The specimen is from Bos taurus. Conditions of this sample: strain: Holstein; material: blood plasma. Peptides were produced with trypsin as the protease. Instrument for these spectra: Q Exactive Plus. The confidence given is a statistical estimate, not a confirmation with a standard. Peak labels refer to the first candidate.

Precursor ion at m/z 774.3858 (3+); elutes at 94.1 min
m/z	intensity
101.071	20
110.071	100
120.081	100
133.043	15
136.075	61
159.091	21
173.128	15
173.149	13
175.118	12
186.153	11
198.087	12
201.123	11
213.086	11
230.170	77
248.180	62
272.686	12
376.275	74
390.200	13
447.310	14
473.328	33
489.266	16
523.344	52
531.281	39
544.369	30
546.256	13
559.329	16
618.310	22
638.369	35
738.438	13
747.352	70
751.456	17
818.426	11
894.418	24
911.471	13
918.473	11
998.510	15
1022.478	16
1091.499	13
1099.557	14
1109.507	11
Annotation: y1 +K(tmt) = 376.275; y2 +F = 523.344; y3 +D = 638.369; y4 +L = 751.456; y5 +C(cam) = 911.471; y6 +S = 998.510; y7 +T = 1099.557; b1 +(tmt)-C(cam) = 390.200; b2 +V = 489.266; b3 +E = 618.310; b4 +E = 747.352; b5 +F = 894.418; b6 +Q = 1022.478; b7 +S = 1109.507; b7-H2O = 1091.499; int SL-CO = 173.128; int SL = 201.123; immonium Q = 101.071; immonium F = 120.081; immonium C(cam) = 133.043; cleaved tag = 230.170
Ranked matches:
#1 (tmt)-C(cam)VEEFQSLTSC(cam)LDFK(tmt) - 90%
Mods: a TMT 6/10/11-plex tag on the N-terminus, carbamidomethylation on C1, carbamidomethylation on C11 and a TMT 6/10/11-plex tag on K15
Monoisotopic mass: 2320.1485 Da
Share of listed intensity explained: 57%
Cleavages seen: 14 of 14
Source protein: Apolipoprotein M (APOM, F1MYX2)
Taxon: Bos taurus
Neutral mass: 2320.136 Da
Stretches of unproven order: none